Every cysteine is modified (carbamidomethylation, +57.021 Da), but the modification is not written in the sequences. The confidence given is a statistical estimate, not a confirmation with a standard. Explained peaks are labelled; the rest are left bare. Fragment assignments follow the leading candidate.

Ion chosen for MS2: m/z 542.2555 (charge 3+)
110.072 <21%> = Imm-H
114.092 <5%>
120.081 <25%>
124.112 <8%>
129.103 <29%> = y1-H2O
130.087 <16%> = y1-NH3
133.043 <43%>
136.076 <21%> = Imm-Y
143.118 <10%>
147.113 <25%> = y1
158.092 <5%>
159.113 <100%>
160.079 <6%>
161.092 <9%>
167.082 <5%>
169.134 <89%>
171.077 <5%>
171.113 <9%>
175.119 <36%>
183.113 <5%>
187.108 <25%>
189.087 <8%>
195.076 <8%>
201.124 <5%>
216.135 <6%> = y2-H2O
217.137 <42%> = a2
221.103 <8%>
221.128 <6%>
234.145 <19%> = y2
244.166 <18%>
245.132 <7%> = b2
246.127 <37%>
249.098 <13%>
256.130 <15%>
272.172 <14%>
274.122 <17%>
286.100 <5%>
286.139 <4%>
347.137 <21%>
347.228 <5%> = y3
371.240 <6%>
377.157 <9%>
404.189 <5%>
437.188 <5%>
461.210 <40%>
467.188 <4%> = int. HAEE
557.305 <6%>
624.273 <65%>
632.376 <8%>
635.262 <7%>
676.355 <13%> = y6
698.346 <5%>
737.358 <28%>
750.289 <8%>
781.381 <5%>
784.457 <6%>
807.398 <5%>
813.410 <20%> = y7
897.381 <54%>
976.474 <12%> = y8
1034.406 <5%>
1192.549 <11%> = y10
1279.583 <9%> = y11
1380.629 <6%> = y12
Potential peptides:
#1 LMTSSEYHAEELSK, probability 99%
Mods: none; Calculated monoisotopic mass: 1623.7450 Da; Intensity explained: 24%; Order taken from the database: L1-M2, S5-E6, A9-E11

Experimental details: The study covers Spodoptera frugiperda and Trichoplusia ni. Sample conditions: strain: Sf21; material: cells; extract: tryptic peptides, high pH reversed-phase prefractionated; method: MaxQuant Andromeda peak list, HCD FTMS. The proteins underwent trypsin digestion. These are deconvoluted peaks, so an ion of higher charge, the precursor included, can appear at its 1+ m/z.